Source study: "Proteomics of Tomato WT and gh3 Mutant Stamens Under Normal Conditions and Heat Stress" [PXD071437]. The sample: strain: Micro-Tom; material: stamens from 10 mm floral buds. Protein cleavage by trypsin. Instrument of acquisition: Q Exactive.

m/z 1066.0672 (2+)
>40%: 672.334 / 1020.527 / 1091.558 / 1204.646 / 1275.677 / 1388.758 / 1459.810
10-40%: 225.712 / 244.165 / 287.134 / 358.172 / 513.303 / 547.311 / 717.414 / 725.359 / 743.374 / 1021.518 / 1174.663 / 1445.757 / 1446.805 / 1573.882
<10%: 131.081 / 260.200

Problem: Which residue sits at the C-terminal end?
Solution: Lysine, symbol K.

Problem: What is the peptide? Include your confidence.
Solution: SAQASNIAIALASTDGLSAELK, probability 99%

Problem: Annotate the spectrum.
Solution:
y13 1275.677
y15 1459.810
y11 1091.558
y12 1204.646
y14 1388.758
y10 1020.527
b7 672.334
y7 717.414
y5 547.311
b4 358.172
b8-H2O 725.359
b8 743.374
b3 287.134
y2 260.200
a2 131.081

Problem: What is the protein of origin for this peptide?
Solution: Neutral leucine aminopeptidase, chloroplastic (LapN, Q42876), residues 174 to 195.

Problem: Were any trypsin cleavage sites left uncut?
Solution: No site was missed.

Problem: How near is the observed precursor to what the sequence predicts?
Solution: Referenced to the computed m/z of 1066.0657, the error is +1.4 ppm.